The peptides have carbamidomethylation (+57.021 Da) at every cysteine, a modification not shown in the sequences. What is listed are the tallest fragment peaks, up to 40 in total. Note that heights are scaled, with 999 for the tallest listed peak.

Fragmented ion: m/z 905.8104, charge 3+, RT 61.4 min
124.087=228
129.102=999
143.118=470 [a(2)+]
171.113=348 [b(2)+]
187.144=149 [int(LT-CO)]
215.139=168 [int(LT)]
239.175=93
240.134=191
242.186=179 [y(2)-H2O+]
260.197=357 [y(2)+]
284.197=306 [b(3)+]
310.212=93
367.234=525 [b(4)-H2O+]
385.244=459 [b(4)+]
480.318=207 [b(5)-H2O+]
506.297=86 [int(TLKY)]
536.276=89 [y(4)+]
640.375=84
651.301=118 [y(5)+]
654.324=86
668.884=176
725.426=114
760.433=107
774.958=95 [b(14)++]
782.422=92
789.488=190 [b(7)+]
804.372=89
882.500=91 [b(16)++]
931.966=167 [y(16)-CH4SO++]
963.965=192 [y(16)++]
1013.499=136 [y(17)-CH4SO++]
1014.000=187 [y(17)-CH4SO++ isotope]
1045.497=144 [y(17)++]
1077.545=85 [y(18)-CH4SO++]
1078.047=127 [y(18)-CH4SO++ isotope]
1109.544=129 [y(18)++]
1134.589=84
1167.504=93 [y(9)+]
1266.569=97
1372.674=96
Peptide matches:
* GILTLKYPIEHGIITNWDDM[Oxidation]EKI (firm, 99%)
PTMs: oxidation on M20; Formula: C124H195N29O37S; Calculated mass: 2714.3989 Da; Explained intensity: 66%; Neutral mass: 2714.409 Da; Residues the ladder does not order: G1-I2, P8-I14, T15-N16, W17-D18, M20-E21, K22-I23

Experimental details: Taxonomy: Homo sapiens. Experimental condition: clinical group: histologically normal; time: adult; material: natural killer cells; extract: basic reversed-phase peptide fractionation; method: basic reversed-phase fractionation, LTQ Orbitrap Elite; fraction: 25. Tandem mass spectra were obtained by HCD.